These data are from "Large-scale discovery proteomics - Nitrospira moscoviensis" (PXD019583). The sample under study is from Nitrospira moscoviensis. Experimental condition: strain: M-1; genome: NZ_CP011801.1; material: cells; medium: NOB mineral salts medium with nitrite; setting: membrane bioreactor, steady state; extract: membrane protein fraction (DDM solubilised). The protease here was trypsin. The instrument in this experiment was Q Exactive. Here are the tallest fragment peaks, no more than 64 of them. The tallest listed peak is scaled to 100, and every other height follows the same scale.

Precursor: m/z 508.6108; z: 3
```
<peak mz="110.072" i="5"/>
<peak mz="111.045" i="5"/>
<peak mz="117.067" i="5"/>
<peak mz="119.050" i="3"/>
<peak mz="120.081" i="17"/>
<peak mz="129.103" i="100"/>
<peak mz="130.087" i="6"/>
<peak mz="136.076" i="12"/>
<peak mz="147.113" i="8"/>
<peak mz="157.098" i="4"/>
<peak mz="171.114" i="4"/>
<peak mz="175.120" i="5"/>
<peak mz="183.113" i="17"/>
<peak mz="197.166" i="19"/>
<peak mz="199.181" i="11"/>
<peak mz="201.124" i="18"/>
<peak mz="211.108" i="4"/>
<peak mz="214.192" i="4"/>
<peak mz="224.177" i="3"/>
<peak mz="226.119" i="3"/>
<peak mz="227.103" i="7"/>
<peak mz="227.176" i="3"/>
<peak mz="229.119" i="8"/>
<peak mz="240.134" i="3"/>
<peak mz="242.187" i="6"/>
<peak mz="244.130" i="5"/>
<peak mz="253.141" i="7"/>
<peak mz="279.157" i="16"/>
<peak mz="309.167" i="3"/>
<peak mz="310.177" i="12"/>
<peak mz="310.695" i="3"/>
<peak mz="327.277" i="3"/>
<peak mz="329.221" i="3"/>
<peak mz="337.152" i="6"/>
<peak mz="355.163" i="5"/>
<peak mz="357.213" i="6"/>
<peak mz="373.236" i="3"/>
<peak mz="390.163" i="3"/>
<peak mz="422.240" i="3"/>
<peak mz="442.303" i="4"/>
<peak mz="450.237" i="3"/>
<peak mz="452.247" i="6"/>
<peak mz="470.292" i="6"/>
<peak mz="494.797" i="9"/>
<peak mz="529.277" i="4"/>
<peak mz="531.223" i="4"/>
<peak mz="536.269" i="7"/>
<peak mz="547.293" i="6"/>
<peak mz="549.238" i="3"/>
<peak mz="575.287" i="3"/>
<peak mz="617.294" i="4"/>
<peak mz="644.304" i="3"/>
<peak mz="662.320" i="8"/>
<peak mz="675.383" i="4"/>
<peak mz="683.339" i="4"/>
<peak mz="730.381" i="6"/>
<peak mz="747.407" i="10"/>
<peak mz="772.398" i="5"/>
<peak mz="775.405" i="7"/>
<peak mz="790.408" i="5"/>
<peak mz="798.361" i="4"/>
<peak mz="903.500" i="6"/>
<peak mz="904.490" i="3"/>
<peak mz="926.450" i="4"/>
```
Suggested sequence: QVGSILKDFPEYK (99%)
Mods: none
Calculated mass: 1522.8031 Da
Intensity explained: 37%
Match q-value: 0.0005
Protein: Putative Outer membrane protein, OmpA/MotB family (NITMOv2_0198, A0A0K2G6R5)
Position in protein: 325-337
Organism: Nitrospira moscoviensis
Precursor neutral mass: 1522.811 Da
Identified fragments: 120.081: imm(F), 129.103: y1-H2O, 130.087: y1-NH3, 136.076: imm(Y), 147.113: y1, 211.108: b2-NH3, 310.177: y2, 355.163: b4-NH3, 536.269: y4, 683.339: y5, 798.361: y6, 926.450: y7